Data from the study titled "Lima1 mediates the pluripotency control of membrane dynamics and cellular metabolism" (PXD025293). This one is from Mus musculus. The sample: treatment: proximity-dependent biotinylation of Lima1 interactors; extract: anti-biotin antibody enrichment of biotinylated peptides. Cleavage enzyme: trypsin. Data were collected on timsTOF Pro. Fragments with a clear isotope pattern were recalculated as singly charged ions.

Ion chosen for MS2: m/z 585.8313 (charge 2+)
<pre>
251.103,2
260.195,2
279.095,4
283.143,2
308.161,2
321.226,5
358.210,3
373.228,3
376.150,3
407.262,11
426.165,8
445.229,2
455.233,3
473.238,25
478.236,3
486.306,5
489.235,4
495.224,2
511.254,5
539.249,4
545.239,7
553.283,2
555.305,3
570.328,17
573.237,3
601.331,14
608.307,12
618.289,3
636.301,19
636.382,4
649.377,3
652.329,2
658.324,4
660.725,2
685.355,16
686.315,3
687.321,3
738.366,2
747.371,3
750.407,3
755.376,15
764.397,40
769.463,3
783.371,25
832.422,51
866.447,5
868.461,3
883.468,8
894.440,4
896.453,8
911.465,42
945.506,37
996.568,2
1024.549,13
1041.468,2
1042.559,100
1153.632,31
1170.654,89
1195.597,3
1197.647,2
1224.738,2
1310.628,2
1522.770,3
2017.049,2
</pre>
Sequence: KPLFDYFIK, probability 99%
Share of listed intensity explained: 77%
Backbone bonds with an ion: 8 of 8
Protein: Isoleucine--tRNA ligase, cytoplasmic (Iars1, Q8BU30)
Location: 290-298
Precursor neutral mass: 1169.648 Da
Specificity: one end was not made by the enzyme
Fragment ions:
mz,ion
251.103,int DY-CO
260.195,y(2)
279.095,int DY
321.226,b(3)-H2O
358.210,int PLF
407.262,y(3)
426.165,int FDY
473.238,int PLFD
486.306,b(4)
539.249,int LFDY
570.328,y(4)
573.237,int FDYF
601.331,b(5)
636.301,int PLFDY
685.355,y(5)
747.371,b(6)-NH3
764.397,b(6)
783.371,int PLFDYF
832.422,y(6)
883.468,a(7)
894.440,b(7)-NH3
911.465,b(7)
945.506,y(7)
1024.549,b(8)
1042.559,y(8)
1170.654,parent